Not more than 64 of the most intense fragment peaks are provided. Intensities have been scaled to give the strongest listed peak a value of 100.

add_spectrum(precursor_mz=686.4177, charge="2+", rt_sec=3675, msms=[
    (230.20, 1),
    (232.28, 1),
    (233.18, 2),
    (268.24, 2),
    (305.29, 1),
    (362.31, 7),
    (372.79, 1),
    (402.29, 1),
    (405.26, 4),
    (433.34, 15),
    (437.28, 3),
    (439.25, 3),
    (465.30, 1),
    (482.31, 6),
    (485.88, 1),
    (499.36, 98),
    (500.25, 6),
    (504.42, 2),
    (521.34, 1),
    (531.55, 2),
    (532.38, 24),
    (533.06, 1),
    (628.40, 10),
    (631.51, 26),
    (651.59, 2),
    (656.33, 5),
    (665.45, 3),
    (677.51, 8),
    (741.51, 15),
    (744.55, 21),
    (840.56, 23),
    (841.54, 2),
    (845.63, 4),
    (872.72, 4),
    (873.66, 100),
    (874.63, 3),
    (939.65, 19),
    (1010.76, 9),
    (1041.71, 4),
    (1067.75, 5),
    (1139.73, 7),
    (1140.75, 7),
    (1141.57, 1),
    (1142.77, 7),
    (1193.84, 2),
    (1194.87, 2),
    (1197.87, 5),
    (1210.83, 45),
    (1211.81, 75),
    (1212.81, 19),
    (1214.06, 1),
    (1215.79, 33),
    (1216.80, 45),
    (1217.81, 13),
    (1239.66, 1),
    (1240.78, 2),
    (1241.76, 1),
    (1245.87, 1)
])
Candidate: (+304.21)-GALVVEPAVGR - 70%; alternatively (+304.21)-GAVLVEPAVGR - 30%
Two adjacent residues could be the other way round.
Measured neutral mass: 1370.821 Da
Ion assignments (first sequence):
402.29: y4
499.36: y5 +P
628.40: y6 +E
939.65: y9 +LVV
1010.76: y10 +A
362.31: b1 +(+304.21)-G
433.34: b2 +A
744.55: b5 +LVV
873.66: b6 +E
1041.71: b8 +PA
1140.75: b9 +V
1197.87: b10 +G
482.31: y5-17
845.63: a6
677.51: prec-18(2+)
500.25: y5 M+1
874.63: b6 M+1
1141.57: b9 M+1

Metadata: The biological material was derived from Streptomyces venezuelae. Sample details: strain: NRRL B-65442; material: mycelium from agar colonies; time: 5 days; mixed channels: wild type and mtrA deletion, each on MYM agar and R2YE agar; genome: NZ_CP018074.1. Protein digestion was performed with trypsin. Tandem mass spectra were obtained on Orbitrap Eclipse by means of CID fragmentation. Fragment tolerance: 0.5 m/z.